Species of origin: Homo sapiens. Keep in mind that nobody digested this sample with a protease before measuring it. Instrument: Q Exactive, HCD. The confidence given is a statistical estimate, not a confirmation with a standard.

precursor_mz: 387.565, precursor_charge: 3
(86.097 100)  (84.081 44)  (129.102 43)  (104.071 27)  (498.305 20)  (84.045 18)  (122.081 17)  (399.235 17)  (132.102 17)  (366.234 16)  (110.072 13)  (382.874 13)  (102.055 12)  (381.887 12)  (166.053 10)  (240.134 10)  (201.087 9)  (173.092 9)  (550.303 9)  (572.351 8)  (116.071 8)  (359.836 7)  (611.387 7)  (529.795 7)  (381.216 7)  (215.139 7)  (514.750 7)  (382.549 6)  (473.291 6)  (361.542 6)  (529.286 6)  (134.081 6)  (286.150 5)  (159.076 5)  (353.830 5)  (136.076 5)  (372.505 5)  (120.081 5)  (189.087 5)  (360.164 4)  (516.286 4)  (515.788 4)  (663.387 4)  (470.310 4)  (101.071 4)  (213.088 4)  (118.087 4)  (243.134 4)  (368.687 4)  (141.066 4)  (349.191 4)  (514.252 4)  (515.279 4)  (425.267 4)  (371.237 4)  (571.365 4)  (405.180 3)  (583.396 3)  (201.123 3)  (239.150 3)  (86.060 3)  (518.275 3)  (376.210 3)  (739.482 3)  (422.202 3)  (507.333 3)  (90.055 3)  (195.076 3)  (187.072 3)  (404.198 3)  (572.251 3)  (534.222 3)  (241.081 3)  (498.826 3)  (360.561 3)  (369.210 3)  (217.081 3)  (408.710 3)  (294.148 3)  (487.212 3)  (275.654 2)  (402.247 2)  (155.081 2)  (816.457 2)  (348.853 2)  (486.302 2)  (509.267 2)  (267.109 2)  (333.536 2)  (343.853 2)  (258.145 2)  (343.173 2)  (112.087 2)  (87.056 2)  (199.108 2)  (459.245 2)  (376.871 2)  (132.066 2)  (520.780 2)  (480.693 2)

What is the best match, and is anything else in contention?
1. RELVLKQKM(ox) | 0.99

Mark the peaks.
84.045 -> E-H2O immonium; 84.081 -> K-NH3 immonium; 86.097 -> L/I immonium; 101.071 -> Q immonium; 102.055 -> E immonium; 112.087 -> R-NH3 immonium; 166.053 -> y1; 275.654 -> y4^2; 286.150 -> b2; 294.148 -> y2; 366.234 -> parent-CH4SO^3; 371.237 -> a3; 381.887 -> parent-NH3^3; 399.235 -> b3; 404.198 -> y3-H2O; 405.180 -> y3-NH3; 422.202 -> y3; 425.267 -> b7-H2O^2; 470.310 -> a4; 486.302 -> y4-CH4SO; 498.305 -> b4; 550.303 -> y4; 583.396 -> a5; 611.387 -> b5; 663.387 -> y5; 739.482 -> b6

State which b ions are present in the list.
b2, b3, b4, b5 and b6.

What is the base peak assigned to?
The ion L/I immonium gives the peak at m/z 86.097; it corresponds to the immonium ion of leucine or isoleucine.

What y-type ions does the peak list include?
y1, y2, y3, y4 and y5.